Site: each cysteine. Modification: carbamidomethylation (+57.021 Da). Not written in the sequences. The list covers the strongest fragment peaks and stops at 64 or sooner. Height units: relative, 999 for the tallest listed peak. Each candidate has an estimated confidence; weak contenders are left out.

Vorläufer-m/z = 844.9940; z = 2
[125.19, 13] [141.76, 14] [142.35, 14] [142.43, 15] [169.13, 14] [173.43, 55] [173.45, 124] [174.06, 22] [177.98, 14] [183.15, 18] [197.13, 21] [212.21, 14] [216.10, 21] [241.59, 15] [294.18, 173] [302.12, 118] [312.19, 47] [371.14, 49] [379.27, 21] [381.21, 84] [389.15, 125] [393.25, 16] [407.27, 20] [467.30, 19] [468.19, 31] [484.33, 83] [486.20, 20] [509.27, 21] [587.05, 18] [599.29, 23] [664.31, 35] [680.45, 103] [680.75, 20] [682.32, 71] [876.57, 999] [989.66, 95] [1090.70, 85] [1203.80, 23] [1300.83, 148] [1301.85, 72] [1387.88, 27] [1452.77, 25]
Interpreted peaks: {"169.13": "internal-PV-CO", "174.06": "b1+", "197.13": "internal-PV", "216.10": "internal-QS", "294.18": "internal-PVP", "302.12": "b2+", "312.19": "internal-PLT", "371.14": "b3-H2O+", "389.15": "b3+", "393.25": "internal-PVPV", "407.27": "internal-IPVP", "467.30": "y4-NH3+", "468.19": "b4-H2O+", "484.33": "y4+", "486.20": "b4+", "599.29": "b5+", "680.45": "y6+", "682.32": "b6-H2O+", "876.57": "y8+", "989.66": "y9+", "1090.70": "y10+", "1203.80": "y11+", "1300.83": "y12+", "1387.88": "y13+"}
Top hit: (ac)-MQSPLTIPVPVPVLR
Reliability: 0.99
Molecular formula: C78H133N19O20S
Monoisotopic mass: 1687.9695 Da
Bond coverage: 9 of 14
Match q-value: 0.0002
Organism: Mus musculus

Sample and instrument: Organism(s): Mus musculus. Cleaved with trypsin. Precursors were fragmented using HCD.